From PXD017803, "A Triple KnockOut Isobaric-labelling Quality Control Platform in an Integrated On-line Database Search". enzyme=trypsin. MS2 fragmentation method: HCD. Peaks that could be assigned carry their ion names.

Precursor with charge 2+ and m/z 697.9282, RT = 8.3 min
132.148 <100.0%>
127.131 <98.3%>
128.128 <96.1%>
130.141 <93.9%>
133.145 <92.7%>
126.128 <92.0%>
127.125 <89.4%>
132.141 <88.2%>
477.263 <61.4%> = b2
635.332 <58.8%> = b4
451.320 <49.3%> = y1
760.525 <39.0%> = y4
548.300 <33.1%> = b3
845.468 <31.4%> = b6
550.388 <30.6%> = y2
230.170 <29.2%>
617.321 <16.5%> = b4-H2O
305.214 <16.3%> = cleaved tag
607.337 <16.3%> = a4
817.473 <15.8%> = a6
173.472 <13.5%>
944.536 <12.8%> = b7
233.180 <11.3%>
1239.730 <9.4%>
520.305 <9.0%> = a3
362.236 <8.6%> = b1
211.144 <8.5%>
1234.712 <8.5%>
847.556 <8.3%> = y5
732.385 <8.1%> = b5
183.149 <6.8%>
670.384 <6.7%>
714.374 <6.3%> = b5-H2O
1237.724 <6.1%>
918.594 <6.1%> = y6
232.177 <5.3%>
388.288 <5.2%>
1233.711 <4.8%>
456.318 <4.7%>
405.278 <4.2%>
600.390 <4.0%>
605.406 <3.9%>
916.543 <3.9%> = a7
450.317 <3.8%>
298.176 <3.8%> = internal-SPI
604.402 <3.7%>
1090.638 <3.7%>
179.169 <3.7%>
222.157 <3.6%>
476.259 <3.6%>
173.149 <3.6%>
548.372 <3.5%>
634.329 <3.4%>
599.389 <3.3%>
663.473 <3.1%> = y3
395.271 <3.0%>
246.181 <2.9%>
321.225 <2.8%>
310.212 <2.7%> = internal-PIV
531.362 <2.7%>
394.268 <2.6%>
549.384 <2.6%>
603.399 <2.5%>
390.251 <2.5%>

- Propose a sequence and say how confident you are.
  {"[iTRAQ8plex]-GDASPIVK[iTRAQ8plex]": "very strong, 99%"}

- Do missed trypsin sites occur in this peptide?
  None were missed.